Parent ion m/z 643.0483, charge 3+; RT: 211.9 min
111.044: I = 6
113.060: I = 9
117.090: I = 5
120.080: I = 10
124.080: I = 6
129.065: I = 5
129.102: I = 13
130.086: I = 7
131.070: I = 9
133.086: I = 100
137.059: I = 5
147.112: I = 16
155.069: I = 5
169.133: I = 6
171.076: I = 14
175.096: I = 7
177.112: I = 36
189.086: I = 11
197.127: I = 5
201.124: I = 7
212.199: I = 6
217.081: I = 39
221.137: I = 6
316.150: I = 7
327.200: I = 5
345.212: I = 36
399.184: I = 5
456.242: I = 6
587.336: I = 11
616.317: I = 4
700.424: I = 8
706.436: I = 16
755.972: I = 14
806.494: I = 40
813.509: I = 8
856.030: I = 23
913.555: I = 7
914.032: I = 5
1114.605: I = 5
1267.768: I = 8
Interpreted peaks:
  147.112 y1 +K
  345.212 y3 +PT
  587.336 y5 +LE
  700.424 y6 +I
  813.509 y7 +L
  706.436 y12²⁺
  755.972 y13²⁺ +V
  806.494 y14²⁺ +T
  856.030 y15²⁺ +V
  217.081 b2 +TD
  316.150 b3 +V
  129.102 y1-H2O
  130.086 y1-NH3
  327.200 y3-H2O
  456.242 y4-H2O
  399.184 b4-H2O
  189.086 a2
  169.133 PV-CO internal
  197.127 PV internal
  201.124 VT internal
  120.080 Imm-F
Leading candidate: TDVTVVRFPVLILEPTK (0.99)
Theoretical neutral mass: 1926.1190 Da
Intensity explained: 54%
Protein match: Mitogen-activated protein kinase kinase kinase 5 (MAP3K5, Q99683)
Residues: 552-568
Species: Homo sapiens
Measured neutral mass: 1926.123 Da
Residues the ladder does not order: T1-D2, V6-V10, L13-E14, P15-T16

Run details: Origin (species): Homo sapiens. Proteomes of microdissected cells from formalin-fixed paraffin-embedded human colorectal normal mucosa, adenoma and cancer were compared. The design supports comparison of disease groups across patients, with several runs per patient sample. The sample: material: colorectal tissue, microdissected cells (FFPE); clinical group: normal mucosa. The proteins underwent trypsin digestion. The spectra were recorded with HCD fragmentation.